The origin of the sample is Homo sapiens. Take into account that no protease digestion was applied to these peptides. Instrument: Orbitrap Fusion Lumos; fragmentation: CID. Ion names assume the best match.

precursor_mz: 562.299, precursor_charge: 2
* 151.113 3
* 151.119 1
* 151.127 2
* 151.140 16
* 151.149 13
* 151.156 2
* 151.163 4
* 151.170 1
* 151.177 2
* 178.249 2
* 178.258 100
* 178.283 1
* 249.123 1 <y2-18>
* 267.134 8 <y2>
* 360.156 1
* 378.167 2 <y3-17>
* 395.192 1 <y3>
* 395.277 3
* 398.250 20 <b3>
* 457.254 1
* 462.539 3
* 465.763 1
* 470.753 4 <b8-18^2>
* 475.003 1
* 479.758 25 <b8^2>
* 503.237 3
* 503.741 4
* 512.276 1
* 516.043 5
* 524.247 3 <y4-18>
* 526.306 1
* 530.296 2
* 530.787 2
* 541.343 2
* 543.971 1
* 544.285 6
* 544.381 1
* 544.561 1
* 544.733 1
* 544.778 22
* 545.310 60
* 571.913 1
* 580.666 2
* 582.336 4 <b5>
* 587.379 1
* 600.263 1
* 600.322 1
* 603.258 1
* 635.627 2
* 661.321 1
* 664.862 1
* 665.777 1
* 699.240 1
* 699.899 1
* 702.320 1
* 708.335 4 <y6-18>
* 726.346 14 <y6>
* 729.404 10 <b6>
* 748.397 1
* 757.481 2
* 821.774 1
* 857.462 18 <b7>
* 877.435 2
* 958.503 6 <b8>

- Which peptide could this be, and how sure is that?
  RQLPSFQTF
Probability correct: 99%

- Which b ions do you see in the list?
  b3, b5, b6, b7 and b8.

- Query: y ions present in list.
  y2, y3 and y6.

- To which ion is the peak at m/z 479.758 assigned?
  The m/z 479.758 peak is b8^2, meaning the first 8 residues (RQLPSFQT), charge 2+.

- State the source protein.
  Endothelial cell-selective adhesion molecule (ESAM, Q96AP7), residues 189 to 197.